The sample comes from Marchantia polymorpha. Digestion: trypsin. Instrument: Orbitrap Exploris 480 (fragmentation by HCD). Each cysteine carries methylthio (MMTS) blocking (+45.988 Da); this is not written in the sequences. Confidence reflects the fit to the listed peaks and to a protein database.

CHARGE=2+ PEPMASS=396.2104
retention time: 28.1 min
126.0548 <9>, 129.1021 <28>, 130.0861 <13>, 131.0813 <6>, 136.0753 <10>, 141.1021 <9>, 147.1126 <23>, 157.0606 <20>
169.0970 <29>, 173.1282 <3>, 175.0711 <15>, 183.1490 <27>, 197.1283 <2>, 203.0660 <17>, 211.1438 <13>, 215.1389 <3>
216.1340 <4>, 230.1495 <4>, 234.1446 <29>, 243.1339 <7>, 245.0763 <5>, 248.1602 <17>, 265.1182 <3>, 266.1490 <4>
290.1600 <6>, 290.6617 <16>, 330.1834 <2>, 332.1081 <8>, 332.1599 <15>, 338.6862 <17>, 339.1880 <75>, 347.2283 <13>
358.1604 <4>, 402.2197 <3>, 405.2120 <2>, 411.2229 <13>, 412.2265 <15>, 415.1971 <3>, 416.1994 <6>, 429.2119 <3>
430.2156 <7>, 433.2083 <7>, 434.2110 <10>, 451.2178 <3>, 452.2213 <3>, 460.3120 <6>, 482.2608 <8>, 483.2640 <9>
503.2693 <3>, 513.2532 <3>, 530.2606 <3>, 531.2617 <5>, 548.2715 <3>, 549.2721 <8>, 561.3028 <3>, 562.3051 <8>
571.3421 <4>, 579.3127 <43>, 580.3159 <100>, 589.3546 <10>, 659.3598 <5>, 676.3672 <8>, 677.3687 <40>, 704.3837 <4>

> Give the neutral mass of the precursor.
790.406 Da, where the mass equals 2 times (m/z − 1.00728).

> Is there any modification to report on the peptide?
No.

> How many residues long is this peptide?
Its length is 7 residues.

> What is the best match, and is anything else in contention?
SDEIISK
Match probability: 0.99

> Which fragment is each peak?
129.1021 [y1-H2O], 130.0861 [y1-NH3], 147.1126 [y1], 175.0711 [a2], 203.0660 [b2], 216.1340 [y2-H2O], 234.1446 [y2], 332.1081 [b3], 347.2283 [y3], 460.3120 [y4], 571.3421 [y5-H2O], 589.3546 [y5], 704.3837 [y6]

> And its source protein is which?
ATP synthase subunit b', chloroplastic (AXG93_3911s1640, A0A176W4E8), residues 316 to 322; number of other genes with the same peptide: 1.

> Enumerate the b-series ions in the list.
b2 and b3.

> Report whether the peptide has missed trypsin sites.
No missed cleavages.